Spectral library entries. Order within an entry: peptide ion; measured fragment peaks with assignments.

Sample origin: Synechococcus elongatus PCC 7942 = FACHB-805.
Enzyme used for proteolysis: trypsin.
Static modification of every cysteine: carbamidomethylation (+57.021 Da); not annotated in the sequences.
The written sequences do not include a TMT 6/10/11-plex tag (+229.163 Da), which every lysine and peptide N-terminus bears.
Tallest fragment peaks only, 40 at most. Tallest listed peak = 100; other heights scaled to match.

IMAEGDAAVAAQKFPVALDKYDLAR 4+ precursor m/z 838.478
110.072 <21>
120.081 <16> <imm. F>
136.076 <15> <imm. Y>
158.092 <8> <y1-NH3>
173.150 <8>
175.119 <49> <y1>
211.851 <22>
230.170 <100> <tag ion>
248.181 <55>
315.260 <16> <a1>
343.254 <34> <b1>
359.240 <41> <y3>
376.276 <15>
459.234 <10>
474.294 <14> <b2>
497.798 <26> <y6^2+>
529.318 <11>
544.848 <8>
545.331 <13> <b3>
646.383 <22> <a4>
674.375 <11> <b4>
703.897 <11>
745.434 <13> <y11^2+>
818.969 <8> <y12^2+>
835.828 <8> <y19^3+>
846.424 <33> <b6>
857.982 <10> <b13^2+>
917.457 <17> <b7>
931.514 <9> <b14^2+>
988.496 <32> <b8>
994.590 <14> <y6>
997.599 <8> <y13^2+>
998.219 <13> <b22^3+>
1065.255 <11>
1087.567 <9> <b9>
1097.145 <9> <y15^2+>
1132.664 <14> <y16^2+>
1489.860 <21> <y11>
1520.774 <7>
1521.772 <8>
Confidence: 99%

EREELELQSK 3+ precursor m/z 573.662
110.072 <14>
123.096 <8>
175.119 <6>
198.134 <48>
199.143 <8>
200.140 <6>
200.161 <41>
211.997 <35>
230.170 <68> <tag ion>
243.166 <6>
245.181 <19>
247.197 <10>
248.181 <100>
252.170 <19>
263.192 <7>
269.197 <49>
316.191 <9>
317.174 <10>
345.198 <8>
367.158 <8>
373.206 <12>
376.276 <15> <y1>
387.204 <13> <b4^2+>
463.308 <33> <y2>
494.269 <15>
508.267 <28> <b6^2+>
546.349 <22>
564.809 <8> <b7^2+>
567.988 <12> <parent-NH3^3+>
591.367 <20> <y3>
628.838 <6> <b8^2+>
704.451 <11> <y4>
745.405 <6>
756.373 <14> <b4-NH3>
774.417 <7>
781.428 <14>
782.930 <31>
869.457 <7> <b5-NH3>
998.503 <9> <b6-NH3>
1015.525 <13> <b6>
Confidence: 98%

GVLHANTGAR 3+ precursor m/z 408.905
110.072 <100> <imm. H>
112.087 <3> <imm. R-NH3>
115.087 <2>
116.071 <3>
158.093 <6> <y1-NH3>
175.119 <14> <y1>
186.087 <2> <internal AN>
209.103 <3> <internal HA>
212.814 <2>
216.098 <2> <internal NT>
229.130 <3> <y2-NH3>
230.170 <7> <tag ion>
245.181 <2>
248.181 <18>
286.151 <4> <y3-NH3>
287.192 <9> <b1>
296.711 <2>
303.178 <4> <y3>
304.708 <2>
318.705 <10> <b4^2+>
354.223 <2> <b5^2+>
358.265 <18> <a2>
363.686 <3> <y7^2+>
369.188 <2>
385.257 <2>
385.276 <2>
386.260 <46> <b2>
387.199 <6> <y4-NH3>
387.592 <5>
404.225 <7> <y4>
471.350 <11> <a3>
498.341 <2>
499.344 <59> <b3>
501.242 <5> <y5-NH3>
503.825 <2>
518.269 <16> <y5>
543.335 <2>
572.279 <3> <y6-NH3>
589.305 <26> <y6>
726.364 <3> <y7>
Confidence: 99%

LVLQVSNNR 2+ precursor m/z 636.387
110.072 <20>
112.088 <5> <imm. R-NH3>
120.081 <10>
158.092 <6> <y1-NH3>
173.150 <4>
175.119 <28> <y1>
186.153 <5>
188.160 <5>
211.794 <5>
211.800 <8>
211.807 <5>
230.170 <75> <tag ion>
245.181 <12>
248.181 <100>
301.244 <6>
315.260 <12> <a1>
329.239 <6>
343.255 <22> <b1>
376.276 <4>
442.323 <21> <b2>
459.248 <5>
465.314 <8>
555.407 <12> <b3>
596.394 <4>
614.693 <14>
615.028 <10>
683.465 <17> <b4>
692.416 <5>
716.348 <7>
717.362 <7> <y6>
782.533 <5> <b5>
798.450 <5>
830.449 <16> <y7>
842.973 <5>
929.517 <16> <y8>
1042.601 <6>
1113.638 <7>
1114.638 <18>
1116.648 <14>
1117.646 <22>
Confidence: 99%